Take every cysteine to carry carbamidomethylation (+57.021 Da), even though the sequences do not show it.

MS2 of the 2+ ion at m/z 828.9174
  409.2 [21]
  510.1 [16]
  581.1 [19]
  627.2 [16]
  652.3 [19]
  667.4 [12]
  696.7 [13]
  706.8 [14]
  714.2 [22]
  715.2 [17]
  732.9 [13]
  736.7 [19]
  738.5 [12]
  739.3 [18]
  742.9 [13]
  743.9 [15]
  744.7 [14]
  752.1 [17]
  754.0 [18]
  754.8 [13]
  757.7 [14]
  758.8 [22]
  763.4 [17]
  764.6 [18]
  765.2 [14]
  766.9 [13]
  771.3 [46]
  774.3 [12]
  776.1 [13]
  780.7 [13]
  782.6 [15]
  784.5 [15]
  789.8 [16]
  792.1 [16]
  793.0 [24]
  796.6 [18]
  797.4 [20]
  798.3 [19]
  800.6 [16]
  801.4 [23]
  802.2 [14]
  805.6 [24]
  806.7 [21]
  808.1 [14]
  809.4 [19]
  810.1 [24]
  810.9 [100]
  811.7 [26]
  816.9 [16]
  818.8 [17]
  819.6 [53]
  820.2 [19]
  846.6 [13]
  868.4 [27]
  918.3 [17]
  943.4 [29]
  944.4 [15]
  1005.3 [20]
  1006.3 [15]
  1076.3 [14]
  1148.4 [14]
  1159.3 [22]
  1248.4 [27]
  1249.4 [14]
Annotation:
409.2,y3 +DFK
627.2,y5 +FA
714.2,y6 +S
771.3,y7 +G
918.3,y8 +F
1005.3,y9 +S
1076.3,y10 +A
510.1,b5
581.1,b6 +A
652.3,b7 +A
739.3,b8 +S
943.4,b10 +FG
868.4,b9-H2O
819.6,prec-H2O++
944.4,b10 iso1
1006.3,y9 iso1
Sequence: (+26.02)-VAEAIAASFGSFADFK (0.85)
Theoretical neutral mass: 1655.8195 Da; Precursor mass error: +0.4 ppm; Matched intensity: 29%; Organism: Escherichia coli; Stretches of unproven order: V1-I5, F12-A13, D14-K16

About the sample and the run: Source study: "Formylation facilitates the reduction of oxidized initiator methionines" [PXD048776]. The sample material stems from Escherichia coli. Recorded for this sample: method: C18 nanoLC, Orbitrap Fusion Lumos, positive mode, DDA CID. The digestion used trypsin. How were the ions fragmented? By CID. Low-resolution MS/MS; allow 0.5 m/z on fragment masses.